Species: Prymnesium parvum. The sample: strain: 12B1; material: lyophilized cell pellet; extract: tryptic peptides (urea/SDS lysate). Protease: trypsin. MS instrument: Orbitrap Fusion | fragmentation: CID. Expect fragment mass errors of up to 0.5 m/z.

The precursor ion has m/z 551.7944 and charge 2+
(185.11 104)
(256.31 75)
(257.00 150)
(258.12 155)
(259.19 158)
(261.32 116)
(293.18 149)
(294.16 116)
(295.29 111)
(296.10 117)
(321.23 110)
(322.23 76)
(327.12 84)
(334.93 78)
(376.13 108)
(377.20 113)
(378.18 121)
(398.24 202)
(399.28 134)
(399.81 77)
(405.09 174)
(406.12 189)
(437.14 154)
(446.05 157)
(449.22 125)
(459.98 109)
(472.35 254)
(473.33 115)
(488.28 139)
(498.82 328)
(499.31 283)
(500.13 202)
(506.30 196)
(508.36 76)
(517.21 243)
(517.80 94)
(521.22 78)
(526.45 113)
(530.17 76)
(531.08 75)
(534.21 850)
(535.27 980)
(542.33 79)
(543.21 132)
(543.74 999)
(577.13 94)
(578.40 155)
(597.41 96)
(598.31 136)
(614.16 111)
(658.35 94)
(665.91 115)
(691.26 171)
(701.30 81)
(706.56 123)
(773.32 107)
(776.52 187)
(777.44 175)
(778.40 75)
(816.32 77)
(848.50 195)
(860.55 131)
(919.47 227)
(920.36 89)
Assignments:
ion	m/z
b2	185.11
b3	256.31
y3	321.23
b4	327.12
b5	398.24
y4	449.22
y10^2	459.98
y5-H2O	488.28
y5	506.30
b6-H2O	508.36
b6	526.45
precursor-NH3^2	543.74
y6	577.13
b7	597.41
y8	776.52
Leading candidate: ALAAAQAGQSSK, 0.90
Monoisotopic mass: 1101.5778 Da
Intensity explained: 25%
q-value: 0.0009
Protein match: Glutathione transferase (AB1Y20_018344, A0AB34JRE9)
Residues: 242-253